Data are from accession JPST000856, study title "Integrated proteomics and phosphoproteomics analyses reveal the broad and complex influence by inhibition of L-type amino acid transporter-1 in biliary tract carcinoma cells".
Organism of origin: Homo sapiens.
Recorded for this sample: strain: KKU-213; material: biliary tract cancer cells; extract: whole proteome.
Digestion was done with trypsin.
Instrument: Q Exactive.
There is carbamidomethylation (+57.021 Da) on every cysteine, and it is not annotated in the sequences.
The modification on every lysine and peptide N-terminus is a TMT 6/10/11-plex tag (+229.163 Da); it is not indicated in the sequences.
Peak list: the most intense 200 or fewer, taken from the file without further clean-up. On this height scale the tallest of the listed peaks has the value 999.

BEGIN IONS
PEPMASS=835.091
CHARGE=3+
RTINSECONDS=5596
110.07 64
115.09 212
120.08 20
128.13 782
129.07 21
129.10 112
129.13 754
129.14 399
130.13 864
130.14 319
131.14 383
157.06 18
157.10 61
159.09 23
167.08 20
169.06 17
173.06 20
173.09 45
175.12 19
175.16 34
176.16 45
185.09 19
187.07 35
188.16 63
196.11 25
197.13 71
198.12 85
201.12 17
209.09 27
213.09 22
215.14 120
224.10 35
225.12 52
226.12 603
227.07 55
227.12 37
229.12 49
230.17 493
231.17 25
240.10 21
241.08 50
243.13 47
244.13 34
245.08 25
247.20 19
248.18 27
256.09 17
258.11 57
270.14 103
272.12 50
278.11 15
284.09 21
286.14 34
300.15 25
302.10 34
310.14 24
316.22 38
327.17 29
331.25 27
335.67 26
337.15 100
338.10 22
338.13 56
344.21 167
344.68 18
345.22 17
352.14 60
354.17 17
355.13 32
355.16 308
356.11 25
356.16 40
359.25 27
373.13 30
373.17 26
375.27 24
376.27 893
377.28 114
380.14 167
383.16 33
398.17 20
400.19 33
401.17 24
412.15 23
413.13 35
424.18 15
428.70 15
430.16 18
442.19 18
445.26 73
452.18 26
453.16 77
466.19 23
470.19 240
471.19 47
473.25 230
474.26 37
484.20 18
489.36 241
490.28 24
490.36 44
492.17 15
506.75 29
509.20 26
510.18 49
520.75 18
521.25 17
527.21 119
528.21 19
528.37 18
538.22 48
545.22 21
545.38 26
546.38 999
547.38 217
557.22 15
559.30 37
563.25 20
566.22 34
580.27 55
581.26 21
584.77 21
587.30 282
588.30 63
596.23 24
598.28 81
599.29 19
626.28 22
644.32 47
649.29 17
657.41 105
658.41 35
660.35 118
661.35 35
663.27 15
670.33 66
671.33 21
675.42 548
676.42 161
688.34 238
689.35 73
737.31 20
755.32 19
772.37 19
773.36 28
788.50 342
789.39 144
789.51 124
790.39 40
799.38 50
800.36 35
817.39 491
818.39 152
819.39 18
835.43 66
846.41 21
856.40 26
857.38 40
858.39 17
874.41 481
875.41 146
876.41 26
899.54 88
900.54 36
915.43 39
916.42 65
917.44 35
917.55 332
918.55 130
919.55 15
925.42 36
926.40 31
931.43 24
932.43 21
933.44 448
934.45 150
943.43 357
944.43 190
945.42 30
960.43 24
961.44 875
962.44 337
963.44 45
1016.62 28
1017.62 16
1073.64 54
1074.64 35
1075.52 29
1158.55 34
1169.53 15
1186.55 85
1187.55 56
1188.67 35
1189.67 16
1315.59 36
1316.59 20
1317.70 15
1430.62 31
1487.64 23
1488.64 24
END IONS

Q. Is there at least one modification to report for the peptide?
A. Modifications to report: none.

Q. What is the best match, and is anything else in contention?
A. NENTEGSPQEDGVELEGLK, 0.99

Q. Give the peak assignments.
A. tag reporter 128.13, int(GV-CO) 129.10, tag reporter 129.13, tag reporter 129.14, tag reporter 130.13, tag reporter 130.14, tag reporter 131.14, int(GV) 157.10, int(SP-H2O) 167.08, int(EG-H2O) 169.06, int(DG) 173.06, int(SP) 185.09, int(EG) 187.07, int(PQ-CO) 198.12, int(VE-CO) 201.12, int(EL-CO) 215.14, int(EL-H2O) 225.12, int(PQ) 226.12, int(ED-H2O) 227.07, int(PQ) isotope 227.12, int(VE) 229.12, intact tag 230.17, intact tag isotope 231.17, int(QE-H2O) 240.10, int(EL) 243.13, int(ED) 245.08, int(QE) 258.11, int(DGV) 272.12, int(EDG-H2O) 284.09, int(GVE) 286.14, int(LEG) 300.15, int(EDG) 302.10, a_1 316.22, int(PQE-H2O) 337.15, b_1 344.21, b_1 isotope 345.22, int(PQE) 355.16, int(PQE) isotope 356.16, y_1-NH3 359.25, int(QED) 373.13, y_1 376.27, y_1 isotope 377.28, int(EDGV) 401.17, int(QEDG) 430.16, int(SPQE) 442.19, a_2 445.26, int(PQED) 470.19, int(PQED) isotope 471.19, b_2 473.25, b_2 isotope 474.26, y_2 489.36, y_2 isotope 490.36, int(PQEDG) 527.21, int(PQEDG) isotope 528.21, y_3-H2O 528.37, y_3 546.38, y_3 isotope 547.38, a_3 559.30, b_3 587.30, b_3 isotope 588.30, int(PQEDGV) 626.28, y_4-H2O 657.41, y_4-H2O isotope 658.41, a_4 660.35, a_4 isotope 661.35, b_4-H2O 670.33, y_4 675.42, y_4 isotope 676.42, b_4 688.34, b_4 isotope 689.35, y_5 788.50, a_5 789.39, y_5 isotope 789.51, a_5 isotope 790.39, b_5-H2O 799.38, b_5-NH3 800.36, b_5 817.39, b_5 isotope 818.39, b_5 2nd isotope 819.39, a_6 846.41, b_6-H2O 856.40, b_6-NH3 857.38, b_6-NH3 isotope 858.39, b_6 874.41, b_6 isotope 875.41, b_6 2nd isotope 876.41, y_6-H2O 899.54, y_6-H2O isotope 900.54, y_6 917.55, y_6 isotope 918.55, y_6 2nd isotope 919.55, a_7 933.44, a_7 isotope 934.45, b_7-H2O 943.43, b_7-H2O isotope 944.43, b_7-H2O 2nd isotope 945.42, b_7 961.44, b_7 isotope 962.44, b_7 2nd isotope 963.44, y_7 1016.62, y_7 isotope 1017.62, y_8 1073.64, y_8 isotope 1074.64, a_9 1158.55, b_9-NH3 1169.53, b_9 1186.55, b_9 isotope 1187.55, y_9 1188.67, y_9 isotope 1189.67, b_10 1315.59, b_10 isotope 1316.59, y_10 1317.70, b_11 1430.62, b_12 1487.64, b_12 isotope 1488.64